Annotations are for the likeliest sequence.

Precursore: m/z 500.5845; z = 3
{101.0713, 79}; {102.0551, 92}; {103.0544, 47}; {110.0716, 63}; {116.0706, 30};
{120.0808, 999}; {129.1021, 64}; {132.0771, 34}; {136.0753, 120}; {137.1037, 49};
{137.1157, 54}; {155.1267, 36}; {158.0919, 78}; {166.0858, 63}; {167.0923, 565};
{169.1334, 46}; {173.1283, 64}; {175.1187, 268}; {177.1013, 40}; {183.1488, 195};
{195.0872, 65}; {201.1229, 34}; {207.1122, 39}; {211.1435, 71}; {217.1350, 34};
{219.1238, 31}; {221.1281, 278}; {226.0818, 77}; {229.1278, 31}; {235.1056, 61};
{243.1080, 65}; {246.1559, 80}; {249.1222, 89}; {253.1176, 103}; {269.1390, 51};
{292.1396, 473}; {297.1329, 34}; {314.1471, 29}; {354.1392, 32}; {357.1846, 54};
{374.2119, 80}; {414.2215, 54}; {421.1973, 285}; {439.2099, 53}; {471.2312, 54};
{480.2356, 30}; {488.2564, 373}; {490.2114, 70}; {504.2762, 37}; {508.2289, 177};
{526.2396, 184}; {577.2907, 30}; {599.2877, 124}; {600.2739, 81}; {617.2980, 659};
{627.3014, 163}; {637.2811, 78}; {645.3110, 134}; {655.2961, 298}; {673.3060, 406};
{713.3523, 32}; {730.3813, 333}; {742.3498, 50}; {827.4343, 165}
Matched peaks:
175.1187  y1
246.1559  y2
374.2119  y3
488.2564  y4
617.2980  y5
730.3813  y6
827.4343  y7
414.2215  y7 2+
292.1396  b2
439.2099  b3
526.2396  b4
673.3060  b5
158.0919  y1-NH3
229.1278  y2-NH3
357.1846  y3-NH3
471.2312  y4-NH3
599.2877  y5-H2O
600.2739  y5-NH3
713.3523  y6-NH3
421.1973  b3-H2O
508.2289  b4-H2O
655.2961  b5-H2O
167.0923  a1
645.3110  a5
183.1488  internal PL-CO
207.1122  internal FS-CO
211.1435  internal PL
235.1056  internal FS
243.1080  internal NQ
314.1471  internal NQA
101.0713  Imm-Q
102.0551  Imm-E
110.0716  Imm-H
120.0808  Imm-F
Candidate: H[Carbamidomethyl]PFSFPLENQAR
Probability correct: 0.65
Could also be: [Carbamidomethyl]-HPFSFPLENQAR (prob. 0.25)
Protein: Myb-binding protein 1A (MYBBP1A, Q9BQG0)
Location: 499-510
Precursor neutral mass: 1498.732 Da

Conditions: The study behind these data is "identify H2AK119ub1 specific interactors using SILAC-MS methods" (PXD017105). organism=Homo sapiens. Recorded for this sample: strain: HEK293T; material: nuclear extract pull-down; extract: mononucleosome pull-down, in-gel digest; bait: H2AK119ub1 mononucleosome and unmodified H2A mononucleosome mixed. Cleaved with trypsin. Setup: Q Exactive, HCD.